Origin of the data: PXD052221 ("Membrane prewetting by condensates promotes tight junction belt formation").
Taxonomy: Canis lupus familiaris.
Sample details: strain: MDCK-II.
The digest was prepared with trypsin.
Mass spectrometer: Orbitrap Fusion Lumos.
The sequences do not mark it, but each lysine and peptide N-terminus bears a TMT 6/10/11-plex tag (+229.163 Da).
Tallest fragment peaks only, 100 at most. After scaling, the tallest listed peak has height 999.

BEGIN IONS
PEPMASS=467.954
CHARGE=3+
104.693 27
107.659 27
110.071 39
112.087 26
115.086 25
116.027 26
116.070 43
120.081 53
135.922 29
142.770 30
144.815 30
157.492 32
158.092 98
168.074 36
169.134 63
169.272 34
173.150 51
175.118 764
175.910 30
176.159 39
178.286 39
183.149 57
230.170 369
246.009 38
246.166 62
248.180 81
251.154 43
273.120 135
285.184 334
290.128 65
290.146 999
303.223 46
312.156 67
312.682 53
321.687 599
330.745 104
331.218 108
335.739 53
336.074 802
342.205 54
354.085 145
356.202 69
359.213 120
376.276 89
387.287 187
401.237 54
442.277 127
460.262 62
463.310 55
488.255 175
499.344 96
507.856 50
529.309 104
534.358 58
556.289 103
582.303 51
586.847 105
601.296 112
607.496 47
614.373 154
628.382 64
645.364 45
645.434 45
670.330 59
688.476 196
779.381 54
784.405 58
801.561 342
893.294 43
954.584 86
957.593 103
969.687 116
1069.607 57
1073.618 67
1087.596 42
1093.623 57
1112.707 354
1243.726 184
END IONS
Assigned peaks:
* 175.118 = y1
* 290.146 = y2
* 601.296 = y5
* 331.218 = b1
* 688.476 = b2
* 801.561 = b3
* 499.344 = b5++
* 1112.707 = b6
* 614.373 = b7++
* 158.092 = y1-NH3
* 273.120 = y2-NH3
* 335.739 = b2-H2O++
* 303.223 = a1
* 312.156 = int. PVD
* 112.087 = imm R-NH3
* 230.170 = tag ion
Peptide call: TKLPVDDR
Confidence: 98%
Molecular formula: C56[13C]8H110N14[15N]2O18
Calculated monoisotopic mass: 1400.8393 Da
Measured neutral mass: 1400.840 Da
Order not shown by the fragments: P4-V5